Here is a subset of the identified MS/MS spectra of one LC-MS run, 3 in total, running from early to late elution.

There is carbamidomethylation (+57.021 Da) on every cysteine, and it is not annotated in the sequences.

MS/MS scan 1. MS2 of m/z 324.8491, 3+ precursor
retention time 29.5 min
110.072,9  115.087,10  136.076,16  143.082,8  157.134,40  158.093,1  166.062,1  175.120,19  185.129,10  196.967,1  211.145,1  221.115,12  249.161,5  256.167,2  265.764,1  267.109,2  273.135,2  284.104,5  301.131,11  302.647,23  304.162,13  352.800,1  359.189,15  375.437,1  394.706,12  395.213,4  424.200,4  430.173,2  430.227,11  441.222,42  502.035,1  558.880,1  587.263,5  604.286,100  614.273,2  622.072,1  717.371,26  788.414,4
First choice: LAAIYHER (confidence 0.99)
Annotation: imm. H at 110.072; int. AA-CO at 115.087; imm. Y at 136.076; int. AA at 143.082; a2 at 157.134; y1-NH3 at 158.093; y1 at 175.120; b2 at 185.129; y3 2+ at 221.115; b3 at 256.167; int. HE at 267.109; int. YH-CO at 273.135; int. YH at 301.131; y4 2+ at 302.647; y2 at 304.162; y5 2+ at 359.189; y6 2+ at 394.706; y3-NH3 at 424.200; int. YHE at 430.173; y7 2+ at 430.227; y3 at 441.222; y4-NH3 at 587.263; y4 at 604.286; y5 at 717.371; y6 at 788.414

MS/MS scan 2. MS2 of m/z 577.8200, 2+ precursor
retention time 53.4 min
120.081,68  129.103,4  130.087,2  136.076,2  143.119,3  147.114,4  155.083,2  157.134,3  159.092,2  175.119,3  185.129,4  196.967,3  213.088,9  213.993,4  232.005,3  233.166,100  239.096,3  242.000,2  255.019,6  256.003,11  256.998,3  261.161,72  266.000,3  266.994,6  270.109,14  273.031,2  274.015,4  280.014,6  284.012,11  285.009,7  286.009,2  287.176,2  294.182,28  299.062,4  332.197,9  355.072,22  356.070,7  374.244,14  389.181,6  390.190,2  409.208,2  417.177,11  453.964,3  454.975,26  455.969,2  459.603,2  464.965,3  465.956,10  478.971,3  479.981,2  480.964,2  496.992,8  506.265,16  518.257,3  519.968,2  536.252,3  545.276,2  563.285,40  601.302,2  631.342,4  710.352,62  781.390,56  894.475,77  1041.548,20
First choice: IFLAFGPDFK (confidence 0.99)
Annotation: imm. F at 120.081; y1-H2O at 129.103; y1-NH3 at 130.087; y1 at 147.114; int. GP at 155.083; int. LA-CO at 157.134; int. LA at 185.129; int. PD at 213.088; a2 at 233.166; b2 at 261.161; int. GPD at 270.109; y2 at 294.182; int. FLA at 332.197; b3 at 374.244; y3 at 409.208; int. FGPD at 417.177; y4 at 506.265; y5-H2O at 545.276; y5 at 563.285; y6 at 710.352; y7 at 781.390; y8 at 894.475; y9 at 1041.548

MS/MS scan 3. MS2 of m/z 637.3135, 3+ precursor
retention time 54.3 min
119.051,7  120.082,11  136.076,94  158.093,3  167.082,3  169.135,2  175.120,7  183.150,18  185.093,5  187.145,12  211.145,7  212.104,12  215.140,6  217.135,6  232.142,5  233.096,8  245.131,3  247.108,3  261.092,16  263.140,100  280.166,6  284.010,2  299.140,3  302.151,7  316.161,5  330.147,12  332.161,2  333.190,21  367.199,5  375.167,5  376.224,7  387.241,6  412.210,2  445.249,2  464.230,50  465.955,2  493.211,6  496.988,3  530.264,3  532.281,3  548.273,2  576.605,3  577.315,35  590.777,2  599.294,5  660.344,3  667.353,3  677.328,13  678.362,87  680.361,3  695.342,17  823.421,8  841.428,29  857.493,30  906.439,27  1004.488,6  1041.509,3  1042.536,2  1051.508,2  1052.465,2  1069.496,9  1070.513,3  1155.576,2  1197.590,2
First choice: FPSLSYPNYYTLMTGR (confidence 0.99)
Annotation: imm. F at 120.082; imm. Y at 136.076; y1-NH3 at 158.093; int. PS-H2O at 167.082; y1 at 175.120; int. PS at 185.093; int. TL-CO at 187.145; int. PN at 212.104; int. TL at 215.140; a2 at 217.135; y2 at 232.142; int. MT at 233.096; b2 at 245.131; y3-NH3 at 316.161; b3 at 332.161; y3 at 333.190; int. YPN at 375.167; y7-H2O 2+ at 412.210; b4 at 445.249; y4 at 464.230; b5 at 532.281; int. PSLSY at 548.273; y5 at 577.315; y10-H2O 2+ at 599.294; y6-H2O at 660.344; a6 at 667.353; b6-H2O at 677.328; y6 at 678.362; b6 at 695.342; y7-H2O at 823.421; y7 at 841.428; b8 at 906.439; y8 at 1004.488; a9 at 1041.509; b9-NH3 at 1052.465; b9 at 1069.496; y10-H2O at 1197.590

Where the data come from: The sample material stems from Homo sapiens. MS2 fragmentation method: HCD.